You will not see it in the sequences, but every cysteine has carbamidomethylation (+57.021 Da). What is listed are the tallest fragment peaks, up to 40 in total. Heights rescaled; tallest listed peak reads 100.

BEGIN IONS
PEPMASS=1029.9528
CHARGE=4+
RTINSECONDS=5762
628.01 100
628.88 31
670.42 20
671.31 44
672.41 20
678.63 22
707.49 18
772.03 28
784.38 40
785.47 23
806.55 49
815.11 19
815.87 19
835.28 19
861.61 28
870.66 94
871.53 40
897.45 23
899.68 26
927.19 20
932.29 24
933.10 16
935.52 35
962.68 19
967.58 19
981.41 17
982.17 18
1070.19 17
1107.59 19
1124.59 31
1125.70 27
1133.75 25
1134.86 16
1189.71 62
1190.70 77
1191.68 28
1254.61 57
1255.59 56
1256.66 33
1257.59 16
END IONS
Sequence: KEPDAEPAEGEEEEAQPAATDAPNGDLTPEMILSM(ox)M(ox)DR [probable]
Mods: oxidation on M35 and oxidation on M36 | Monoisotopic mass: 4115.7770 Da | Precursor mass error: +1.2 ppm | Bonds covered: 11 of 37
Matched peaks: 628.01 (y10++) | 670.42 (b6) | 671.31 (y5) | 672.41 (y5 13C) | 678.63 (y11++) | 784.38 (y6) | 785.47 (y6 13C) | 806.55 (b15++) | 870.66 (b16++) | 897.45 (y7) | 967.58 (b9) | 1070.19 (y19++) | 1124.59 (b22-H2O++) | 1133.75 (b22++) | 1189.71 (y22++) | 1254.61 (y10) | 1255.59 (y10 13C)

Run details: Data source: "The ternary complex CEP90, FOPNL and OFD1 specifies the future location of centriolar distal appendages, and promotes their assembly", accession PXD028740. Biological source: Homo sapiens. Conditions of this sample: strain: HEK293 Flp-In T-REx; material: centrosome-nucleus complexes; extract: streptavidin pull-down (BioID). Proteins were subjected to digestion with trypsin. MS instrument: Orbitrap Fusion | fragmentation: CID. Fragment tolerance: 0.5 m/z.